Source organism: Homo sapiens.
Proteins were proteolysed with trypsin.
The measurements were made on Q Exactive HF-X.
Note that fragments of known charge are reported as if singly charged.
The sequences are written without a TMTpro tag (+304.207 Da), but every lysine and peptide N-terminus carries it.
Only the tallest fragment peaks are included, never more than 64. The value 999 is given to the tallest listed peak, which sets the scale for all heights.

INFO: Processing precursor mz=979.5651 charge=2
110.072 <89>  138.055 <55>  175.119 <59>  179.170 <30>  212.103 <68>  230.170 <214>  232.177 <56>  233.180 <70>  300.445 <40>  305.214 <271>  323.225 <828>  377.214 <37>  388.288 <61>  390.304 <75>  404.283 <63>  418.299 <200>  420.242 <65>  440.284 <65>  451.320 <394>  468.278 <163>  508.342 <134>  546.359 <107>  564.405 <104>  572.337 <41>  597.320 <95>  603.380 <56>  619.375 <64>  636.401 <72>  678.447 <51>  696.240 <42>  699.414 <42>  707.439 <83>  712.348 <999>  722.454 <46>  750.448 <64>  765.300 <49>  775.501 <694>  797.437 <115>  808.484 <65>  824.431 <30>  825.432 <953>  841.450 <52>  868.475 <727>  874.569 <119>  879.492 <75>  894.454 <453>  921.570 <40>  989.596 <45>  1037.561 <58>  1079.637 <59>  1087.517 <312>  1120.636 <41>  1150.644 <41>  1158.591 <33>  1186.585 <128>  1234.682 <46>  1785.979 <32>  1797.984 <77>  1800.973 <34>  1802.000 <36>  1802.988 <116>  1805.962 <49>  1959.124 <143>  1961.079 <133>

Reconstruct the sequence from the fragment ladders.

Neutral mass 1957.116 Da (precursor m/z 979.5651, 2+).

y-ion ladder, read starting at the C-terminus, from H2O plus a proton (19.018):
y1 451.320: +432.302 = K(+304.21)
y2 508.342: +57.022 = G
y3 636.401: +128.059 = Q
y4 707.439: +71.038 = A
y5 808.484: +101.045 = T
y6 921.570: +113.086 = L/I
y8 1079.637: +158.067 = a gap (could be A + S, or G + T, in either order)
Beyond the last y ion, up to the whole peptide (MH+): 878.49 = a gap (residues unknown)

In the b series, reading runs from the N-terminus and begins at a proton (1.007):
b1 418.299: +417.292 = L/I with the terminal +304.21
b2 546.359: +128.060 = Q
b3 603.380: +57.021 = G
b4 750.448: +147.068 = F
b5 879.492: +129.044 = E
b7 1037.561: +158.069 = a gap (could be A + S, or G + T, in either order)
b8 1150.644: +113.083 = L/I

Result: LQGFE<gap 158.069>LTAQGK, incomplete where a mass is shown. Leu and Ile weigh the same, so both are written L.

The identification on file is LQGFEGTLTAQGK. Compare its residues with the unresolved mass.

- GT: calculated 158.069, observed 158.069
Its calculated mass is 1957.113 Da, and the precursor gives 1957.116.

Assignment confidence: 99%
Peak annotations: 451.32 y(1) | 305.21 whole tag | 418.30 b(1) | 508.34 y(2) | 546.36 b(2) | 707.44 y(4) | 879.49 b(5) | 390.30 a(1) | 636.40 y(3) | 808.48 y(5) | 750.45 b(4) | 619.38 y(3)-NH3 | 1079.64 y(8) | 1037.56 b(7) | 603.38 b(3) | 722.45 a(4) | 1150.64 b(8) | 921.57 y(6)